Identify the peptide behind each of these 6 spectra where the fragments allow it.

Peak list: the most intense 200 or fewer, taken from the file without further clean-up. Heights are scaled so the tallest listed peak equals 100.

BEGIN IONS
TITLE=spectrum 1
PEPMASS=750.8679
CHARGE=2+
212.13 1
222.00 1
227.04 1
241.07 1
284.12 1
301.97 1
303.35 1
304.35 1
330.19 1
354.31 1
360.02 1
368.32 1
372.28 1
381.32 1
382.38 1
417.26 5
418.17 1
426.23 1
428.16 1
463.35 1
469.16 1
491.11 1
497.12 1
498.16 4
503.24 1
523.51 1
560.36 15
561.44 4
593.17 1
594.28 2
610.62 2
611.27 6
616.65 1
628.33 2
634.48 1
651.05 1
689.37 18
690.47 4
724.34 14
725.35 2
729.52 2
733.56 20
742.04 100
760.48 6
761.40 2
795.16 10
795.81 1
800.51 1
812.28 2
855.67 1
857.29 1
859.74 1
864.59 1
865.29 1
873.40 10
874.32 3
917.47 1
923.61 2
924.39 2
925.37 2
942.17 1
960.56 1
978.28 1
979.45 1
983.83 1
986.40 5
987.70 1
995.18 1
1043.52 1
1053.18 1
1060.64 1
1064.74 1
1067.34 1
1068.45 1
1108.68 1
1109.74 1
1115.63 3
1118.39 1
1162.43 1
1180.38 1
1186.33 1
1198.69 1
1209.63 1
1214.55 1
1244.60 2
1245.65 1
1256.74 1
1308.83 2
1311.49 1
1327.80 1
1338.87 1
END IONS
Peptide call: QQEELLAEE(+14.02)NQR
Confidence: 0.90
Peak identities: 417.26 = y3; 418.17 = y3 13C; 498.16 = b4-17; 560.36 = y4; 561.44 = y4 13C; 611.27 = b5-17; 689.37 = y5; 690.47 = y5 13C; 724.34 = b6-17; 725.35 = b6-17 13C; 742.04 = precursor-18^2+; 760.48 = y6; 761.40 = y6 13C; 873.40 = y7; 874.32 = y7 13C; 924.39 = b8-17; 1115.63 = y9; 1244.60 = y10; 1245.65 = y10 13C

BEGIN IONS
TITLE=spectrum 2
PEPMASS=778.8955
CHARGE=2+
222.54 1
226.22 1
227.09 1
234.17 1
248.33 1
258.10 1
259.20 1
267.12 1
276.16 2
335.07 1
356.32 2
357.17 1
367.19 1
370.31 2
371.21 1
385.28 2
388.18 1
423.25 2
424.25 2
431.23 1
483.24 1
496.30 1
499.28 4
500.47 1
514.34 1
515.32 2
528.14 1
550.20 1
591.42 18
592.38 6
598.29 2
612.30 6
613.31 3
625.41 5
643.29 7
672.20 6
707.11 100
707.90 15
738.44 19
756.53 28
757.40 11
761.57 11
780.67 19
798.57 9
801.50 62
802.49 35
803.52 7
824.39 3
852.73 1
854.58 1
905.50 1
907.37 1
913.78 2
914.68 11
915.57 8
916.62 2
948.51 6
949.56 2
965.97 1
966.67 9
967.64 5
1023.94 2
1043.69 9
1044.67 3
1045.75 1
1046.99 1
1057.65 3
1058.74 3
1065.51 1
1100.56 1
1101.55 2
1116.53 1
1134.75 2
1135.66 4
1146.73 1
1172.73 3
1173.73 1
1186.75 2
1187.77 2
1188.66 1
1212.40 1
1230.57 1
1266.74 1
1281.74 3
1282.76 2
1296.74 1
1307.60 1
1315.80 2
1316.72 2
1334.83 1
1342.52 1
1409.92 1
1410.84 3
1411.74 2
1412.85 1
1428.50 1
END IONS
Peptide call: GSPEE(+14.02)ELPLPAFEK
Confidence: 0.45
Competing matches: GSPE(+14.02)EELPLPAFEK - 0.35; GSPEEE(+14.02)LPLPAFEK - 0.10
Peak identities for the leading candidate: 423.25 = y3; 591.42 = y5; 592.38 = y5 13C; 625.41 = b6-18; 643.29 = b6; 707.11 = y12^2+; 738.44 = b7-18; 756.53 = b7; 757.40 = b7 13C; 801.50 = y7; 802.49 = y7 13C; 914.68 = y8; 915.57 = y8 13C; 948.51 = b9-18; 949.56 = b9-18 13C; 966.67 = b9; 967.64 = b9 13C; 1043.69 = y9; 1044.67 = y9 13C; 1186.75 = y10; 1187.77 = y10 13C; 1281.74 = b12; 1282.76 = b12 13C; 1410.84 = b13; 1411.74 = b13 13C

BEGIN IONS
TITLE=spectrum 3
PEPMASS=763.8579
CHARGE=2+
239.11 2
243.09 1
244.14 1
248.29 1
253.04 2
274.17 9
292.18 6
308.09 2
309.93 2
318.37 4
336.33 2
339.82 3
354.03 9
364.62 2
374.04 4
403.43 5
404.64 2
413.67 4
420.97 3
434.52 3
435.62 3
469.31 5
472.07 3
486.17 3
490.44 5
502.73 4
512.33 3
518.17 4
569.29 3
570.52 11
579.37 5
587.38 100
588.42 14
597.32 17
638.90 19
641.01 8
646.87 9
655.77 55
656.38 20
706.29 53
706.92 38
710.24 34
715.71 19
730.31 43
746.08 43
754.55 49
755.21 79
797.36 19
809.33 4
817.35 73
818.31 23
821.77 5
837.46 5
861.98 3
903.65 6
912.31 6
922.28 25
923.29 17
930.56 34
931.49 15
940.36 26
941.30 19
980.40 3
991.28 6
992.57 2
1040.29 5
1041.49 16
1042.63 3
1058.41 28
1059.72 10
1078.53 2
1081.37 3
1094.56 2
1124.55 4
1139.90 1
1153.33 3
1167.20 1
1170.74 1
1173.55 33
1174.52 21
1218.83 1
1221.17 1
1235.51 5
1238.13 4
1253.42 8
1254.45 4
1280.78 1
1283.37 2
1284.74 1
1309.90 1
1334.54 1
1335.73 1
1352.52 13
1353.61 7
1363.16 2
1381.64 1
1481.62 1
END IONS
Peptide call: DTHDQLSE(+14.02)PSEVR
Confidence: 0.90
Peak identities: 274.17 = y2; 354.03 = b3; 587.38 = y5 or y10^2+; 597.32 = b5; 646.87 = y11-18^2+; 655.77 = y11^2+; 706.29 = y12^2+; 710.24 = b6; 730.31 = y6; 755.21 = precursor-18^2+; 797.36 = b7; 817.35 = y7; 818.31 = y7 13C; 922.28 = b8-18; 923.29 = b8-18 13C; 930.56 = y8; 931.49 = y8 13C; 940.36 = b8; 941.30 = b8 13C; 1041.49 = y9-17; 1042.63 = y9-17 13C; 1058.41 = y9; 1124.55 = b10; 1173.55 = y10; 1174.52 = y10 13C; 1235.51 = b11-18; 1253.42 = b11; 1254.45 = b11 13C; 1334.54 = b12-18; 1335.73 = b12-18 13C; 1352.52 = b12; 1353.61 = b12 13C

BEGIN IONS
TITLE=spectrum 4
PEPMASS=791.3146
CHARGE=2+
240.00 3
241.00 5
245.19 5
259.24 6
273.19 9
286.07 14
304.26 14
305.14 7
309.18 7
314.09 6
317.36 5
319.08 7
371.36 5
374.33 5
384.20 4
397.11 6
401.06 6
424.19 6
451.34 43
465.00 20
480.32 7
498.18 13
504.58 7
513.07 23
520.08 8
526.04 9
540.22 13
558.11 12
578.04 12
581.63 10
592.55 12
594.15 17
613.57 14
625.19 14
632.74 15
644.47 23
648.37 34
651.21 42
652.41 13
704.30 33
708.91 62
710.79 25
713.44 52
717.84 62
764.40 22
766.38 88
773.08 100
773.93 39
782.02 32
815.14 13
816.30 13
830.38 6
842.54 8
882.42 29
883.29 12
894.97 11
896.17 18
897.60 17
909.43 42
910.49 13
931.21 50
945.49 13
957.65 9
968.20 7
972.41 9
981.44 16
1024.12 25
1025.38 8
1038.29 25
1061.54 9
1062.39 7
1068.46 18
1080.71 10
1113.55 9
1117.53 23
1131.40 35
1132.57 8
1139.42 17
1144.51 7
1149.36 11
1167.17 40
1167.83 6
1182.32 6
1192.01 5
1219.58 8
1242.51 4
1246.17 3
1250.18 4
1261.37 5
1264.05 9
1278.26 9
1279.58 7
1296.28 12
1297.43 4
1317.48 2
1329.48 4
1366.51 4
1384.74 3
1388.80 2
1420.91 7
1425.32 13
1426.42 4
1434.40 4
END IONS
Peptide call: GVEEEEE(+14.02)DGE(+14.02)M(+15.99)RE
Confidence: 0.60
Competing matches: GVEEE(+14.02)EEDGE(+14.02)M(+15.99)RE - 0.25
Peak identities for the leading candidate: 286.07 = b3; 304.26 = y2; 397.11 = b4-18; 451.34 = y3; 526.04 = b5-18; 594.15 = y4; 651.21 = y5; 652.41 = y5 13C; 713.44 = y11^2+; 717.84 = b12^2+; 766.38 = y6; 782.02 = precursor-18^2+; 816.30 = b7; 909.43 = y7; 910.49 = y7 13C; 931.21 = b8; 1038.29 = y8; 1131.40 = b10; 1132.57 = b10 13C; 1149.36 = y9-18; 1167.17 = y9; 1296.28 = y10; 1297.43 = y10 13C; 1425.32 = y11; 1426.42 = y11 13C; 1434.40 = b12

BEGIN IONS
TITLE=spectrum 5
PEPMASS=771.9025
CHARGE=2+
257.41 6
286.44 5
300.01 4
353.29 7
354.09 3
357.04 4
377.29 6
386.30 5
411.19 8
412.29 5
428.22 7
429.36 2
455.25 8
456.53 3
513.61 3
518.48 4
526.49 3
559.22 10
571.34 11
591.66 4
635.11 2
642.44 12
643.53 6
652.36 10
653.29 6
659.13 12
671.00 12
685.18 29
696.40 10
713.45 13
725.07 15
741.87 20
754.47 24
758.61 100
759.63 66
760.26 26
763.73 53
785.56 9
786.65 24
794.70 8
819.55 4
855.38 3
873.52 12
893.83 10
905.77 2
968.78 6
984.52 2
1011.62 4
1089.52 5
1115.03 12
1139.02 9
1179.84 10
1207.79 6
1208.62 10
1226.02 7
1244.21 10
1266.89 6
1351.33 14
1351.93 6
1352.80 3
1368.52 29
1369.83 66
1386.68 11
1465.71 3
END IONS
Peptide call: RE(+14.02)EAAVDAQQQKR
Confidence: 0.50
Competing matches: REE(+14.02)AAVDAQQQKR - 0.35
Peak identities for the leading candidate: 411.19 = b3-18; 559.22 = y4; 571.34 = b5; 642.44 = a6; 652.36 = b6-18; 685.18 = b12^2+ or y12-18^2+; 758.61 = y6; 785.56 = b7; 855.38 = y7-18; 873.52 = y7; 984.52 = b9; 1369.83 = y12-17; 1386.68 = y12

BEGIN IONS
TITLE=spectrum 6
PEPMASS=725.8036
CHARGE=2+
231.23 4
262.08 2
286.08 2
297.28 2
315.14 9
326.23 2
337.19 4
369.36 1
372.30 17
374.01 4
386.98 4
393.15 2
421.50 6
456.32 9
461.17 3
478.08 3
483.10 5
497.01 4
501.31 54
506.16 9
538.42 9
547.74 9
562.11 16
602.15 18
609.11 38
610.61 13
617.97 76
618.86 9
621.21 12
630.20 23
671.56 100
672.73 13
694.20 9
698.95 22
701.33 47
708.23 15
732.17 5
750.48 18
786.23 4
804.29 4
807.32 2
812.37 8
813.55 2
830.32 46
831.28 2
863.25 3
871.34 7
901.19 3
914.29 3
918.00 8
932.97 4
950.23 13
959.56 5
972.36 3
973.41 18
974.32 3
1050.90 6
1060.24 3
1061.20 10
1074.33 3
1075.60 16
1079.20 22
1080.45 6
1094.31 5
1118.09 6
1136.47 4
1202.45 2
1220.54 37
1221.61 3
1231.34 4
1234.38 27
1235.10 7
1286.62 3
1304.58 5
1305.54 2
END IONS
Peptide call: SEC(+57.02)TE(+14.02)EAEEGPAK
Confidence: 0.70
Competing matches: SE(+14.02)C(+57.02)TEEAEEGPAK - 0.20
Peak identities for the leading candidate: 315.14 = y3; 372.30 = y4; 478.08 = b4; 501.31 = y5; 617.97 = y11^2+; 621.21 = b5; 630.20 = y6; 701.33 = y7; 732.17 = b6-18; 812.37 = y8-18; 813.55 = y8-18 13C; 830.32 = y8; 831.28 = y8 13C; 950.23 = b8; 973.41 = y9; 974.32 = y9 13C; 1061.20 = b9-18; 1074.33 = y10; 1079.20 = b9; 1136.47 = b10; 1234.38 = y11; 1286.62 = b12-18; 1304.58 = b12; 1305.54 = b12 13C

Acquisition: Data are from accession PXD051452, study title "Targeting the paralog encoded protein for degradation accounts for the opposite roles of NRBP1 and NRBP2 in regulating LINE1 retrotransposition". Sample organism: Homo sapiens. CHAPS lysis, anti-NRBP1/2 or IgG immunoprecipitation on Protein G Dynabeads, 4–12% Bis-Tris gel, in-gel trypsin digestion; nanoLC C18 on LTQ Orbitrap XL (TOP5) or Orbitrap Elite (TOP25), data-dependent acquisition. Digestion enzyme: trypsin. Fragments were measured at unit resolution, so match them within 0.5 m/z.